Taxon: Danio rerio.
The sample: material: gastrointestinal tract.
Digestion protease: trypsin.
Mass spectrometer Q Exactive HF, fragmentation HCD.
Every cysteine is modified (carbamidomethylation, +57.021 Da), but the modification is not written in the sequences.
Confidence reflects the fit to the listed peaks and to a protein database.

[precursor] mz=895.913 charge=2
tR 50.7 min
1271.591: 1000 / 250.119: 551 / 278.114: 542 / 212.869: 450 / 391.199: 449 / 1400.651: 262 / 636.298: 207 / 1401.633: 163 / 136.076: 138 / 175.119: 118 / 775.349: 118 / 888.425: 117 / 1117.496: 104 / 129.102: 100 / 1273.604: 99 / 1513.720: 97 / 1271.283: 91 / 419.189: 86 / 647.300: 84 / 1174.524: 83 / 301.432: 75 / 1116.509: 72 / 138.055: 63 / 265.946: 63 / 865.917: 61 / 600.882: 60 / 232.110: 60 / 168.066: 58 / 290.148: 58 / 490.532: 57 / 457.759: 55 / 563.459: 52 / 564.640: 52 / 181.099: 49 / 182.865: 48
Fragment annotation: immonium Y 136.076, y1 175.119, a2 250.119, b2 278.114, y2 290.148, b3 391.199, y3 419.189, y11++ 636.298, y5 647.300, y6 775.349, y10 1174.524, y11 1271.591, y13 1513.720
Plausible peptides:
1) NYIEPGNDLQLDEDR	near certain, 99%
Modifications: none | Cleavages seen: 9 of 14 | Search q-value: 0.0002 | Organism: Danio rerio | Order not shown by the fragments: N1-Y2, G6-L9, L11-D12